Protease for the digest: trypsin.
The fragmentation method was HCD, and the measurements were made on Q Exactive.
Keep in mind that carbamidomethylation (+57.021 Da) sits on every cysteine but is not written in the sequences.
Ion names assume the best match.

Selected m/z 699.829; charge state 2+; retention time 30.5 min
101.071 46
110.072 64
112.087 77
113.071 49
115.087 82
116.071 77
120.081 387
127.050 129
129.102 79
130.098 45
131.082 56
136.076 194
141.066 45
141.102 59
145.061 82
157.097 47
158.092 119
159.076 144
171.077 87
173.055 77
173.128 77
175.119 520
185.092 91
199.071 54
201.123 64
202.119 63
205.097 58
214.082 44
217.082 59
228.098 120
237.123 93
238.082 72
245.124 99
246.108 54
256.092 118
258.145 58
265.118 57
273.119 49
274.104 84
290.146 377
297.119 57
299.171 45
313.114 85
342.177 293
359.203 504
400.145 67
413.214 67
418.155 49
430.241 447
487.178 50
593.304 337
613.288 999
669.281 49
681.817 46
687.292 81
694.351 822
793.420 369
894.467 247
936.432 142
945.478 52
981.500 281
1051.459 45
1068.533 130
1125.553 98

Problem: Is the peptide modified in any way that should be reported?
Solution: None to report.

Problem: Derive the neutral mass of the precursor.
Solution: Computed: 1397.643 Da. Method: (m/z − 1.00728) × 2.

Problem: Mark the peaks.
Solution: 175.119 y1+, 359.203 y3+, 430.241 y4+, 593.304 y5+, 694.351 y6+, 793.420 y7+, 894.467 y8+, 981.500 y9+, 1068.533 y10+, 1125.553 y11+, 173.055 b2+, 274.104 b3+, 418.155 b5+, 158.092 y1-NH3+, 245.124 y2-NH3+, 342.177 y3-NH3+, 413.214 y4-NH3+, 256.092 b3-H2O+, 313.114 b4-H2O+, 400.145 b5-H2O+, 487.178 b6-H2O+, 687.292 b8-H2O+, 145.061 a2+, 246.108 a3+, 131.082 int(TG-CO), 141.066 int(TG-H2O), 157.097 int(PS-CO), 159.076 int(TG), 173.128 int(TV-CO), 185.092 int(PS), 199.071 int(DT-H2O), 201.123 int(TV), 217.082 int(DT), 237.123 int(TY-CO), 265.118 int(TY), 112.087 imm. R-NH3, 136.076 imm. Y

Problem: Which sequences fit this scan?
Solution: GDTGSSTVTYAPSR
Match probability: 0.99
Other contenders: none

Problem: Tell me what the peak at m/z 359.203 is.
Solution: The signal at m/z 359.203 is annotated y3+: the last 3 residues (PSR), charge 1+.

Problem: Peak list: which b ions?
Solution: b2, b3 and b5.

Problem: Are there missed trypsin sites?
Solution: No, none.